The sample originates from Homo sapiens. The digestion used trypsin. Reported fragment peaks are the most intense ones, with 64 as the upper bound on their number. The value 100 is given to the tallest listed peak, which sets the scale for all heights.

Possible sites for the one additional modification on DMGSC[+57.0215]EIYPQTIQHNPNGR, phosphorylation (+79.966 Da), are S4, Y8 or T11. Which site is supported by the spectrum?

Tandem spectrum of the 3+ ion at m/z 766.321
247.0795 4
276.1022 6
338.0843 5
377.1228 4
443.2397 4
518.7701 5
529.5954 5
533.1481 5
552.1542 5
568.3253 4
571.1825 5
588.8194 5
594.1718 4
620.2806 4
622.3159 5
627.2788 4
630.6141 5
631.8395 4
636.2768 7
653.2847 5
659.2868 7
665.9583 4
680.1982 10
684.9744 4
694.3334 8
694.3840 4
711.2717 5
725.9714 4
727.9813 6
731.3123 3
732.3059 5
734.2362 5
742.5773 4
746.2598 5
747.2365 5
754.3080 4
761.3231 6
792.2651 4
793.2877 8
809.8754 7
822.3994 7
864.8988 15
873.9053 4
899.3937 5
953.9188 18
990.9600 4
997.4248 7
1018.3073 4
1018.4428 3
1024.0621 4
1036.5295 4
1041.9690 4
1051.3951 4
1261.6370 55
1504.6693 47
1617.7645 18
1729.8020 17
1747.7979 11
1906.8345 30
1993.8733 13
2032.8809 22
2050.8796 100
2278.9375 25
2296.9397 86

With the modification at Y8, the peptide reads DMGSC[+57.0215]EIY[+79.9663]PQTIQHNPNGR. y9++ at 518.7701, y9 at 1036.5295 and y11 at 1261.6370: consistent with Y8, not with T11. The fragment evidence, y15++ at 953.9188, y12 at 1504.6693 and y15 at 1906.8345, agrees with Y8 but not with S4.

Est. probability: 99%
Ions assigned: 247.0795 is b2; 276.1022 is a3; 443.2397 is y4; 518.7701 is y9++; 533.1481 is b5-H2O; 622.3159 is y11-H2O++; 680.1982 is b6; 694.3334 is y6; 727.9813 is y18+++; 793.2877 is b7; 822.3994 is y7; 864.8988 is y14-H2O++; 873.9053 is y14++; 953.9188 is y15++; 997.4248 is y16++; 1018.3073 is b8-H2O; 1036.5295 is y9; 1261.6370 is y11; 1504.6693 is y12; 1617.7645 is y13; 1729.8020 is y14-NH3; 1906.8345 is y15; 1993.8733 is y16; 2032.8809 is y17-H2O; 2050.8796 is y17; 2296.9397 is parent